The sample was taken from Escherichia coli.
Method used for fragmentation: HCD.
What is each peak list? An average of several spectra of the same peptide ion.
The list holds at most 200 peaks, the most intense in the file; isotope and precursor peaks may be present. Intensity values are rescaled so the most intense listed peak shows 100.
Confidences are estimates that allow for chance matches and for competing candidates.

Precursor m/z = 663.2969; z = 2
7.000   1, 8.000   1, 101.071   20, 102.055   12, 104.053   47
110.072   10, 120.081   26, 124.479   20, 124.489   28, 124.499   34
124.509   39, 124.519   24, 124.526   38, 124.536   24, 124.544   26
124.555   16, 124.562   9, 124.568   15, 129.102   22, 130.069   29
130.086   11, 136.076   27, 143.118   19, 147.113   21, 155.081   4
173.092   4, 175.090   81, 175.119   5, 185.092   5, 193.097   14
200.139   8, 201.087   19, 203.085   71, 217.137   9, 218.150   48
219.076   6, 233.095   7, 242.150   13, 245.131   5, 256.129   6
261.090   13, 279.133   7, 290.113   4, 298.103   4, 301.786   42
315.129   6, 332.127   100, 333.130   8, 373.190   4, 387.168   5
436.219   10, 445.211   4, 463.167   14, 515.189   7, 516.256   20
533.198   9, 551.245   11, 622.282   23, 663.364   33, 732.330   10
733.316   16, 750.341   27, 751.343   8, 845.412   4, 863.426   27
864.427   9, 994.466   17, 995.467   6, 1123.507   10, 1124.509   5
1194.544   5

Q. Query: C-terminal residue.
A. Lysine (K).

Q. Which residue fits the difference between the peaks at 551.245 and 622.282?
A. The spacing comes out at 71.037. That corresponds to alanine (A), residue mass 71.037.

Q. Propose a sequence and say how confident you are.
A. {"MAEMIQADW(+31.99)AK": "high"}

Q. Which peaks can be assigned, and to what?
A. 101.071 imm. Q, 102.055 imm. E, 104.053 imm. M, 129.102 y1-H2O, 130.086 y1-NH3, 147.113 y1, 173.092 int(AE-CO), 175.090 a2, 200.139 y2-H2O, 201.087 int(AE), 203.085 b2, 217.137 int(MI-CO), 218.150 y2, 233.095 int(EM-CO), 242.150 int(IQ), 245.131 int(MI), 261.090 int(EM), 290.113 int(W(+31.99)A), 315.129 int(QAD), 332.127 b3, 333.130 b3+i, 373.190 int(MIQ), 436.219 y3, 445.211 int(AEMI), 463.167 b4, 533.198 int(QADW(+31.99)), 551.245 y4, 622.282 y5, 732.330 y6-H2O, 733.316 y6-NH3, 750.341 y6, 751.343 y6+i, 845.412 y7-H2O, 863.426 y7, 864.427 y7+i, 994.466 y8, 995.467 y8+i, 1123.507 y9, 1124.509 y9+i, 1194.544 y10

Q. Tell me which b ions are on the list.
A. b2, b3 and b4.

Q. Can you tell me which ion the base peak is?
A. At m/z 332.127 the ion is b3, which denotes the first 3 residues (MAE), charge 1+.

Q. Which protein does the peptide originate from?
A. Dipeptide-binding protein (dppA, P23847), residues 392 to 402.